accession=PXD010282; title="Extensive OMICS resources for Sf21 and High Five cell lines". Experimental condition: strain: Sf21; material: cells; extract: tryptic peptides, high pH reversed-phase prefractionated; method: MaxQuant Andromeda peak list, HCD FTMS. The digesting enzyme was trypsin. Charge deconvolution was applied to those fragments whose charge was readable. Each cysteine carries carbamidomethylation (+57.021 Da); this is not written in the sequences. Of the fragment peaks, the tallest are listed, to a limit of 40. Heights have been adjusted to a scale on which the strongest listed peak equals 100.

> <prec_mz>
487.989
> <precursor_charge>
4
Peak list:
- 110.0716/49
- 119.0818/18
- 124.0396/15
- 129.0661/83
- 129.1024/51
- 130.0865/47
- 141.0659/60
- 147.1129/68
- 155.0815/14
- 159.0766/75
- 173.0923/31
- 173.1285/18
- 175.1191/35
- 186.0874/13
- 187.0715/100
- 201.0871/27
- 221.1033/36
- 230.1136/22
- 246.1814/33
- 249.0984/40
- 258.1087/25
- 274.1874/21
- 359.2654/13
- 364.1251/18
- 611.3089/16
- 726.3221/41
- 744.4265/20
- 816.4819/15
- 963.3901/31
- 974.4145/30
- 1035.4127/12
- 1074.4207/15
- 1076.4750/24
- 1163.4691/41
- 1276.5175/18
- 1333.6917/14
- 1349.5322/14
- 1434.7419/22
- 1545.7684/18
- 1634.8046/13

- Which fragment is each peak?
  147.1129 y1
246.1814 y2
359.2654 y3
816.4819 y7
1333.6917 y12
1434.7419 y13
1634.8046 y15
129.0661 b2
186.0874 b3
1349.5322 b14
129.1024 y1-H2O
130.0865 y1-NH3
1545.7684 y14-H2O
258.1087 internal AGE
110.0716 Imm-H

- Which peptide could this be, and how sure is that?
  GAGEAETGHDAHTDQLLVK
Assignment confidence: high, 99%
Alternatives: none close